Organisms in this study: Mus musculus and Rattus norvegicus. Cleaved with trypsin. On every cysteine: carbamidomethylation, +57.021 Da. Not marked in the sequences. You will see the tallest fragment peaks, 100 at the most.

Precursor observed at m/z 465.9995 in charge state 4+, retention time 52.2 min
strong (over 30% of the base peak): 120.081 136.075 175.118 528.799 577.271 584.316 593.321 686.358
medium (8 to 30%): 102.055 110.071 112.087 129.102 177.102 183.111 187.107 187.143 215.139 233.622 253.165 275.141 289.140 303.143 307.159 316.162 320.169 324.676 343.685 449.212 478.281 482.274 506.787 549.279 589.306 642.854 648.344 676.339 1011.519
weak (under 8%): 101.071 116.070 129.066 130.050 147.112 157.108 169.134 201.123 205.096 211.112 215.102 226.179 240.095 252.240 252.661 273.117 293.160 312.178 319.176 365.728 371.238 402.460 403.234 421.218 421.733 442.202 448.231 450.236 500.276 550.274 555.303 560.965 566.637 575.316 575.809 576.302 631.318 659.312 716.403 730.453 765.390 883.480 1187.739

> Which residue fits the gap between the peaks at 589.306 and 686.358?
Gap 97.052: proline (P), residue mass 97.053.

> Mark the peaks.
y1+ +R at 175.118, y3+ +ID at 403.234, y4+ +W at 589.306, y5+ +P at 686.358, y5++ at 343.685, y6++ +R at 421.733, y7++ +L at 478.281, y8++ +T at 528.799, y9++ +E at 593.321, y10++ +V at 642.854, y13+++ +REQ at 566.637, b2+ +YR at 320.169, b3+ +E at 449.212, b4+ +Q at 577.271, b4++ at 289.140, b5+ +V at 676.339, y1-H2O+ at 157.108, y2-NH3+ at 273.117, y9-H2O++ at 584.316, b2-NH3+ at 303.143, b5-NH3+ at 659.312, a3+ at 421.218, a4+ at 549.279, a5+ at 648.344, internal TL-CO at 187.143, internal TL at 215.139, internal TLR at 371.238, internal ETLR at 500.276, Imm-Q at 101.071, Imm-E at 102.055, Imm-R-NH3 at 112.087, Imm-Y at 136.075, a4+ isotope at 550.274

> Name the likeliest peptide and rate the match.
YREQVETLRPWIDR
Match probability: 0.99

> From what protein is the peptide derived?
Dystonin (Dst, Q91ZU6, Mus musculus), residues 4891 to 4904.

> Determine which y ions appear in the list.
y1, y3, y4, y5, y6, y7, y8, y9, y10 and y13.